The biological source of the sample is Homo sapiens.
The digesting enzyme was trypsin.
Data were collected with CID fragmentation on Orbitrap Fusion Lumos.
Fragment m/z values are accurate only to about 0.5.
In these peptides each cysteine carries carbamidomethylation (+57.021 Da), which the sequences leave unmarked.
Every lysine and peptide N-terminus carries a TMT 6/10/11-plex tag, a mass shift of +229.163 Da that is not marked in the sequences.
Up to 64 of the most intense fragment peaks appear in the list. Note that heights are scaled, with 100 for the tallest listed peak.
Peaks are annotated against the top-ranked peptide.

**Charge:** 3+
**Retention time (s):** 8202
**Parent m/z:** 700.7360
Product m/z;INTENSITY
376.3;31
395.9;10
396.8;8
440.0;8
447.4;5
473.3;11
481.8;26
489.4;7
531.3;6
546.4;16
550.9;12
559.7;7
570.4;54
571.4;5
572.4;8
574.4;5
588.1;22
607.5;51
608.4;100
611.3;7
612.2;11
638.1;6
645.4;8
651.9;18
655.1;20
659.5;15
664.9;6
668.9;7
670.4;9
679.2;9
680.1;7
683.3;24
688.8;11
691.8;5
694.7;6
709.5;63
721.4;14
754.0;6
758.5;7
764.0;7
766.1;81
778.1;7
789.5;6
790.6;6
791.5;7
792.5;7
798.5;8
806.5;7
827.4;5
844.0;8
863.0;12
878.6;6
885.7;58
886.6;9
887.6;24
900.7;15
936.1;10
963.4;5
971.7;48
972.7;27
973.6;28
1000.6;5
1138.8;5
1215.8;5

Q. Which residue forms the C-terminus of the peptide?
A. K, lysine.

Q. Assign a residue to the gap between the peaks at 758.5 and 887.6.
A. gap=129.1; residue=glutamate (E); residue mass=129.0

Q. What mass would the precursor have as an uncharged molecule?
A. With 1.00728 as the proton mass, (m/z − 1.00728) × 3 = 2099.186 Da.

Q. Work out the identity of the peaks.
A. [(376.3, "y1"), (489.4, "y2"), (546.4, "y3"), (659.5, "y4"), (885.7, "y6"), (1000.6, "y7"), (607.5, "y9^2+"), (764.0, "y12^2+"), (844.0, "y13^2+"), (900.7, "y14^2+"), (574.4, "b3"), (645.4, "b4"), (758.5, "b5"), (887.6, "b6"), (550.9, "b8^2+"), (1215.8, "b9"), (608.4, "b9^2+"), (721.4, "b11^2+"), (778.1, "b12^2+"), (806.5, "b13^2+"), (863.0, "b14^2+"), (886.6, "y6 iso1")]

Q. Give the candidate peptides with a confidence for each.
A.
1. ALCALEGRDPELGLK | 99%

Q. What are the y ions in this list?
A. y1, y2, y3, y4, y6, y7, y9, y12, y13 and y14.

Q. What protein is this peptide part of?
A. Elongation factor Tu, mitochondrial (TUFM, P49411), residues 223 to 237.